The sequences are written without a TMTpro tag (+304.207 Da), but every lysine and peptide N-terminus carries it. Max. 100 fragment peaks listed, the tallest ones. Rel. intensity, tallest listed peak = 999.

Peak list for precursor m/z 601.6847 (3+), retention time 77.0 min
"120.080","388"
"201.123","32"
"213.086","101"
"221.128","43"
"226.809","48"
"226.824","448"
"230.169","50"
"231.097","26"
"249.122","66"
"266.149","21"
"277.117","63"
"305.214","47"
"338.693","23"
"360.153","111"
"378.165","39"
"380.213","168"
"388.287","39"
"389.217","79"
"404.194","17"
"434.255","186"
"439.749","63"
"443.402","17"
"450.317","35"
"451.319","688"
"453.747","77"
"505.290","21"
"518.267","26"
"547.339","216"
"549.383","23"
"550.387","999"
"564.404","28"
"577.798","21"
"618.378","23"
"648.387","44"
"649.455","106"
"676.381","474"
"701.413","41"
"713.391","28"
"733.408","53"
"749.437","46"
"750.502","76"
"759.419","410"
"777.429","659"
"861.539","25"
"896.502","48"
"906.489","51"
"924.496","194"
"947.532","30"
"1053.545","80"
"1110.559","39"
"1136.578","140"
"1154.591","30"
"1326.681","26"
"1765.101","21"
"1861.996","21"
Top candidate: ELETFETVVK
Probability: 0.99
Modified residues: only the fixed ones | Chemical formula: C70[13C]14H137N13[15N]4O25 | Theoretical neutral mass: 1802.0323 Da | Precursor mass error: +0.0 ppm | Bond coverage: 9 of 9 | Source protein: Oligoribonuclease (Bd1346, Q6MNB4) | Location: 35-44 | Species: Bdellovibrio bacteriovorus | Precursor neutral mass: 1802.032 Da | Residues whose order the peaks leave open: none
Annotated peaks:
ion	m/z
imm F	120.080
TV internal	201.123
ET-H2O internal	213.086
TF-CO internal	221.128
ET internal	231.097
TF internal	249.122
FE internal	277.117
whole tag	305.214
ETF-H2O internal	360.153
ETF internal	378.165
b1	434.255
y1	451.319
b2	547.339
y2	550.387
a3	648.387
y3	649.455
b3	676.381
a4	749.437
y4	750.502
b4-H2O	759.419
b4	777.429
y5-H2O	861.539
a5	896.502
b5-H2O	906.489
b5	924.496
b6	1053.545
b7-H2O	1136.578
b7	1154.591

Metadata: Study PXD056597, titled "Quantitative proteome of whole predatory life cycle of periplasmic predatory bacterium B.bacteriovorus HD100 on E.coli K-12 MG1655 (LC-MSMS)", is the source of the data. Sample: Bdellovibrio bacteriovorus HD100. Proteins were digested with trypsin. Acquired on Orbitrap Fusion Lumos.